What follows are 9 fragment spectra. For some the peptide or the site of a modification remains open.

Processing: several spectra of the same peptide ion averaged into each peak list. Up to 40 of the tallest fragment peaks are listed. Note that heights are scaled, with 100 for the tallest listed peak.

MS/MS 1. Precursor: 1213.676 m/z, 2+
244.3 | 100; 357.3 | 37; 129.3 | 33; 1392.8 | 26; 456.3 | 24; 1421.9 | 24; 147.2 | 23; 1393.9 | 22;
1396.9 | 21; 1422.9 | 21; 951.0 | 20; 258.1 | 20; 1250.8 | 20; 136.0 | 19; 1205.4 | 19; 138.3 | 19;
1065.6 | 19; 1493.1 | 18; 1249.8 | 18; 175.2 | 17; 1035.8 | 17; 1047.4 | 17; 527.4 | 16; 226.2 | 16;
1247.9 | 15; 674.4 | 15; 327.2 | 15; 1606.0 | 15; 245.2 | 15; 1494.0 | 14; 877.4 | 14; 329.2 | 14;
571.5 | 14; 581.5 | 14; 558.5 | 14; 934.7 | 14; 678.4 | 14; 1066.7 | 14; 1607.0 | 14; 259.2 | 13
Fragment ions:
- 129.3: y_1-H2O
- 147.2: y_1
- 226.2: y_2-H2O
- 244.3: y_2
- 327.2: b_3
- 357.3: y_3
- 456.3: b_4
- 527.4: b_5
- 571.5: y_5
- 674.4: b_6
- 877.4: y_17^2
- 934.7: b_8
- 1035.8: b_20^2
- 1247.9: y_12
- 1392.8: b_13
- 1393.9: b_13 13C
- 1421.9: y_14
- 1422.9: y_14 13C
- 1493.1: y_15
- 1494.0: y_15 13C
- 1606.0: y_16
- 1607.0: y_16 13C
Leading candidate: VVQEAFFLASSGRPGPVLVDIPK, 99%
Formula: C113H180N28O31
Bond coverage: 13 of 22

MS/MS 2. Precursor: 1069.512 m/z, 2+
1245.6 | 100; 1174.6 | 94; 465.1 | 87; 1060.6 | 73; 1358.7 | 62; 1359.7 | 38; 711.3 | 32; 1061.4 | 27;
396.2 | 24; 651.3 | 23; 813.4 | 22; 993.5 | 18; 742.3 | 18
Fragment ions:
- 465.1: b_3
- 651.3: b_4
- 813.4: y_6-NH3
- 1174.6: y_9
- 1245.6: y_10
- 1358.7: y_11
- 1359.7: y_11 13C
Leading candidate: YWDWELANETKPIWMR, 90%
Formula: C101H140N24O26S
Bond coverage: 5 of 15

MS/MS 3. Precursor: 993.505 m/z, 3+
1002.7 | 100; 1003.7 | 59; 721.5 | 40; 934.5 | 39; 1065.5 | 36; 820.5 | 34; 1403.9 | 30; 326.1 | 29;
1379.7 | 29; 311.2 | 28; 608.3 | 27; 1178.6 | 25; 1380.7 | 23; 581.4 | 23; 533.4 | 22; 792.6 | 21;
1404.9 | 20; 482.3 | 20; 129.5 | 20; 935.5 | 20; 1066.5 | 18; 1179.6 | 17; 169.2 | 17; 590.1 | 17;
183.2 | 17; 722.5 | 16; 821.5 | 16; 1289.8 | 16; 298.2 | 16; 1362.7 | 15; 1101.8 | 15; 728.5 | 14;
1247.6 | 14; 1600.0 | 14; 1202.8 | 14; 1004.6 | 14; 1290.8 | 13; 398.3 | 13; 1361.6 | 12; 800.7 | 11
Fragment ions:
- 533.4: b_9^2
- 590.1: b_10^2
- 721.5: y_6
- 722.5: y_6 13C
- 792.6: y_7
- 800.7: y_15^2
- 934.5: b_8
- 935.5: b_8 13C
- 1002.7: y_9
- 1003.7: y_9 13C
- 1065.5: b_9
- 1066.5: b_9 13C
- 1101.8: y_10
- 1178.6: b_10
- 1179.6: b_10 13C
- 1202.8: y_11
- 1247.6: b_11-H2O
- 1289.8: y_12
- 1290.8: y_12 13C
- 1361.6: b_12-H2O
- 1362.7: b_12-NH3
- 1379.7: b_12
- 1380.7: b_12 13C
- 1403.9: y_13
- 1404.9: y_13 13C
- 1600.0: y_15
Leading candidate: YC(cam)PN(deam)ALVN(deam)MISNPVNSTVPIAAEVFKK, 60% or YC(cam)PN(deam)ALVNMISN(deam)PVNSTVPIAAEVFKK, 15% or YC(cam)PNALVN(deam)MISN(deam)PVNSTVPIAAEVFKK, 5%

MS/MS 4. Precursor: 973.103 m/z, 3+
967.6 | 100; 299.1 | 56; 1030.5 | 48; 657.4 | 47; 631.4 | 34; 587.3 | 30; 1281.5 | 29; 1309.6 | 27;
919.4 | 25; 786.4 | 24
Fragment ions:
- 587.3: b_5
- 631.4: b_11^2
- 657.4: y_6
- 786.4: y_7
- 1030.5: y_9
Leading candidate: WEEAAHDLHTASNM(ox)DYDEEINAVLK, 60%

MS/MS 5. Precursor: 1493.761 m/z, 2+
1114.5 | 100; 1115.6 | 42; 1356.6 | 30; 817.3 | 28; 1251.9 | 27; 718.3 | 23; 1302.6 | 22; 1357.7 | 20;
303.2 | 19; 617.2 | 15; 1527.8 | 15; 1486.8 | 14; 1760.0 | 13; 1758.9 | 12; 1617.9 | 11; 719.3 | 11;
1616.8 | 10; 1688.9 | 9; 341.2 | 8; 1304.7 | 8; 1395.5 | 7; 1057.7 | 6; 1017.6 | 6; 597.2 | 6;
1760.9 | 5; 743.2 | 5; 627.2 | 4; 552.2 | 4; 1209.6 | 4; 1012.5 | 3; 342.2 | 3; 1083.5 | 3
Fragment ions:
- 303.2: y_3
- 341.2: a_4
- 597.2: b_6
- 617.2: y_6
- 718.3: y_7
- 719.3: y_7 13C
- 743.2: y_15^2
- 817.3: y_8
- 1017.6: y_10
- 1114.5: y_11
- 1115.6: y_11 13C
- 1251.9: y_26^2
- 1356.6: y_14
- 1357.7: y_14 13C
- 1616.8: y_16
- 1617.9: y_16 13C
- 1758.9: y_18
- 1760.0: y_18 13C
Leading candidate: VVGIDLGTTN(deam)SAVAAMEGGKPTVVTNAEGAR, 65% or VVGIDLGTTNSAVAAMEGGKPTVVTN(deam)AEGAR, 25%

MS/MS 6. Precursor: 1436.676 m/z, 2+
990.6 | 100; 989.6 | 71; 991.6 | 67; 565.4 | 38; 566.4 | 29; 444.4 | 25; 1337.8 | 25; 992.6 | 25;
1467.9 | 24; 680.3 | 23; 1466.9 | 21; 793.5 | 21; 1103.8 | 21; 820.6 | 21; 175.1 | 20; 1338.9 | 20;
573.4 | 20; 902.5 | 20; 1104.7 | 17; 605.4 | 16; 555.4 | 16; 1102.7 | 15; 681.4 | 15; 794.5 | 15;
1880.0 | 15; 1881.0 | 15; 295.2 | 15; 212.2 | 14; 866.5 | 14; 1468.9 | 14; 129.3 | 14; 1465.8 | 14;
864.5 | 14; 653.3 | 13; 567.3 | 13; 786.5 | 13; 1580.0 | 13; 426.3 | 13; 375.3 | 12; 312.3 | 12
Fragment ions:
- 129.3: y_1-H2O
- 375.3: b_3
- 426.3: y_4-H2O
- 444.4: y_4
- 555.4: y_5-H2O
- 573.4: y_5
- 902.5: y_8
Leading candidate: YPNTYESIIATLC(cam)ESLDTLDEPEAK, 60%

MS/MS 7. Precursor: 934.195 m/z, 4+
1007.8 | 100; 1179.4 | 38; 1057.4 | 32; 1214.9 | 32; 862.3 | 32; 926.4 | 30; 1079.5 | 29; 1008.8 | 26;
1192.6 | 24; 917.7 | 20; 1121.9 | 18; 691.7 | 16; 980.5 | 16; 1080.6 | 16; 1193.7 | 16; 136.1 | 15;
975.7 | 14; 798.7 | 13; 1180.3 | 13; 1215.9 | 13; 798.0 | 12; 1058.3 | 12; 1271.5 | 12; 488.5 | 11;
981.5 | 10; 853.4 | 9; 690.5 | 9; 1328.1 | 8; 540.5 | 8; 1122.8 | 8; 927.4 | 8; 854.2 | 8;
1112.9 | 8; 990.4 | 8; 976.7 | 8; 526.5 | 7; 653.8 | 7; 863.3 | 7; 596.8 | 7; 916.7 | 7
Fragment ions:
- 136.1: Imm-Y
- 488.5: y_8^2
- 540.5: b_8^2
- 596.8: b_9^2
- 653.8: b_10^2
- 690.5: y_6
- 691.7: y_11^2
- 798.0: y_13^2
- 862.3: y_14^2
- 917.7: y_15-H2O^2
- 926.4: y_15^2
- 975.7: y_8
- 976.7: y_8 13C
- 980.5: b_7
- 981.5: b_7 13C
- 1007.8: y_16^2
- 1057.4: y_17^2
- 1079.5: b_8
- 1080.6: b_8 13C
- 1121.9: y_18^2
- 1179.4: y_19^2
- 1192.6: b_9
- 1193.7: b_9 13C
- 1214.9: y_20^2
- 1271.5: y_21^2
- 1328.1: y_22^2
Leading candidate: YC(cam)YHENLVLLADEVYQQ(deam)NVYQDERPFISAR, 35% or YC(cam)YHENLVLLADEVYQQNVYQ(deam)DERPFISAR, 25% or YC(cam)YHENLVLLADEVYQQN(deam)VYQDERPFISAR, 15% or YC(cam)YHENLVLLADEVYQ(deam)QNVYQDERPFISAR, 15%

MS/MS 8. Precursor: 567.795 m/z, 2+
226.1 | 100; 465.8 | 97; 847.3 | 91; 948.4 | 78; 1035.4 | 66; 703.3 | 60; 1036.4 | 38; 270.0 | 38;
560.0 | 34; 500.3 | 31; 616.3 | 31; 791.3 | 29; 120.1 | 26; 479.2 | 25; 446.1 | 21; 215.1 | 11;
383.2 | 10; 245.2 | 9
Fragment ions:
- 270.0: b_3-H2O
- 465.8: y_9-H2O^2
- 616.3: y_5
- 703.3: y_6
- 847.3: y_8
- 948.4: y_9
- 1035.4: y_10
- 1036.4: y_10 13C
Leading candidate: VSTGSSIMPQK, 99%
Formula: C47H83N13O17S
Bond coverage: 5 of 10

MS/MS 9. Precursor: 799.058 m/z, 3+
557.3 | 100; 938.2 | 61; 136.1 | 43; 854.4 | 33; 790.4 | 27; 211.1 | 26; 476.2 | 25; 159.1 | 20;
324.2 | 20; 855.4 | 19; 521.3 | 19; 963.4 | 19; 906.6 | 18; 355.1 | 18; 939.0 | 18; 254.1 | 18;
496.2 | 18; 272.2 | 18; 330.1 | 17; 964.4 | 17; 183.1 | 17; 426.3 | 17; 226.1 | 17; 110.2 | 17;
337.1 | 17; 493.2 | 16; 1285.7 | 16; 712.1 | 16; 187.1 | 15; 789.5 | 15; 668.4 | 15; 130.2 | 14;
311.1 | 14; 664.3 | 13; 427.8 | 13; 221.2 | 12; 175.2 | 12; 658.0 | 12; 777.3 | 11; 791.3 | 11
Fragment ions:
- 110.2: Imm-H
- 136.1: Imm-Y
- 221.2: b_2
- 476.2: y_4
- 493.2: a_5
- 521.3: b_5
- 938.2: y_16^2
Leading candidate: YGSNVPLLLM(ox)NSFNTHDDTLK, 60%

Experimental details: The specimen is from Zea mays. MS/MS fragmentation: HCD. Expect fragment mass errors of up to 0.5 m/z.